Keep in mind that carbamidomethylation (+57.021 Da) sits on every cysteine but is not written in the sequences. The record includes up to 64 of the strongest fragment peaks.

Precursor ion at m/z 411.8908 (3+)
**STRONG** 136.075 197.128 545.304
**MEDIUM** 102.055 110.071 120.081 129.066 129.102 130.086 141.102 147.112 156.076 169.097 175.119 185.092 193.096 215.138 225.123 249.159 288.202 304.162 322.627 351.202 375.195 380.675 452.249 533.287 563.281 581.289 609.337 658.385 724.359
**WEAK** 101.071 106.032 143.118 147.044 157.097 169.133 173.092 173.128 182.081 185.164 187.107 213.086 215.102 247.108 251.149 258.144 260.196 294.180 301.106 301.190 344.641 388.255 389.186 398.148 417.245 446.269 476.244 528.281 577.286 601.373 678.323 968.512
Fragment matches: 147.112 = y(1), 388.255 = y(3), 968.512 = y(8), 533.287 = y(9)^2, 169.097 = b(2), 129.102 = y(1)-H2O, 130.086 = y(1)-NH3, 258.144 = y(2)-NH3, 476.244 = y(8)-NH3^2, 141.102 = a(2), 101.071 = imm(Q), 102.055 = imm(E), 110.071 = imm(H)
Leading candidate: PAPSENLHIQK
Conf.: 75%
Close rivals: something else (25%)

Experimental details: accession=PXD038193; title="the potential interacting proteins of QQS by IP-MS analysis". The sample was obtained from Arabidopsis thaliana. The sample: material: anthers; time: flower stage 12-15; genotype: wild type; extract: anti-FLAG immunoprecipitation. Proteins were proteolysed with trypsin. Tandem mass spectra were obtained on LTQ by means of HCD fragmentation.